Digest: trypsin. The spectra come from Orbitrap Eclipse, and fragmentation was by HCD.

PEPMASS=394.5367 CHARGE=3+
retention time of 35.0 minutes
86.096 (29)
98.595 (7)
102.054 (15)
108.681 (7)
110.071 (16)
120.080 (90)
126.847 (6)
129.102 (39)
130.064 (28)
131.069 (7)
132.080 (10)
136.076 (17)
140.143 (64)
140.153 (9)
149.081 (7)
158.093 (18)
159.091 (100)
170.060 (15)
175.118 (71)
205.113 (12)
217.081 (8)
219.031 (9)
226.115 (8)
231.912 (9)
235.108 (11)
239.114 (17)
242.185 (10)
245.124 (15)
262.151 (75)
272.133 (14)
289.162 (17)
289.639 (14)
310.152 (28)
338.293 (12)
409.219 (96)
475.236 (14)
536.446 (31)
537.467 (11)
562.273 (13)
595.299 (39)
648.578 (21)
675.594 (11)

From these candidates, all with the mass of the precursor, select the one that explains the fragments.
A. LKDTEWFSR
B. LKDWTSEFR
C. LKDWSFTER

Answer: A
b and y ions with a match: 6 for A, 3 for B and 2 for C.

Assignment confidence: probable
Peak labels: 86.096: L/I immonium, 102.054: E immonium, 120.080: F immonium, 158.093: y1-NH3, 159.091: W immonium, 175.118: y1, 205.113: y3²⁺, 217.081: internal DT, 235.108: internal FS, 242.185: b2, 245.124: y2-NH3, 262.151: y2, 289.639: y4-NH3²⁺, 409.219: y3, 595.299: y4